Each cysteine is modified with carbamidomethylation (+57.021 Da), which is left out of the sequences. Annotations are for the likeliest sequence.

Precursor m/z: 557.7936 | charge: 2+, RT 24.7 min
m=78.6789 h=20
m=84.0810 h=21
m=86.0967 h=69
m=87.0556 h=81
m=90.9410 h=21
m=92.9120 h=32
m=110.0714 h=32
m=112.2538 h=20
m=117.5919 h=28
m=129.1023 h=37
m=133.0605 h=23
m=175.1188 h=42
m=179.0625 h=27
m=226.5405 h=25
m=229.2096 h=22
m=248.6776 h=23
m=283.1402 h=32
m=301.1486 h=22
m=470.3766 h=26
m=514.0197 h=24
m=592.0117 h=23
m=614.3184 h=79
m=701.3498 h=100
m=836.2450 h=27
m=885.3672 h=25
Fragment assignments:
- y1 +R, 175.1188
- y5, 614.3184
- y6 +S, 701.3498
- b3 +VSN, 301.1486
- b3-18, 283.1402
- imm(L/I), 86.0967
- imm(N), 87.0556
Interpretation: VSNISPDQVR (90%)
Elemental formula: C46H79N15O17
Calculated monoisotopic mass: 1113.5778 Da
Bonds covered: 4 of 9
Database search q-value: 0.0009
Protein: Putative Acriflavine resistance protein A (NITMOv2_2411, A0A0K2GCZ0)
Precursor neutral mass: 1113.573 Da

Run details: The specimen is from Nitrospira moscoviensis. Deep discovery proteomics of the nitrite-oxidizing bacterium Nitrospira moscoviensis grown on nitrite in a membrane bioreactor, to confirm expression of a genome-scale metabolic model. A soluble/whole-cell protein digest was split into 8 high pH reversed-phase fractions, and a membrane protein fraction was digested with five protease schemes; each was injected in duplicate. Sample details: run type: fraction series; strain: M-1; genome: NZ_CP011801.1; material: cells; medium: NOB mineral salts medium with nitrite; setting: membrane bioreactor, steady state; extract: soluble protein fraction, high pH reversed-phase fractionated; fraction: high pH fraction 8. Digested with trypsin. What were the spectra measured on? Q Exactive.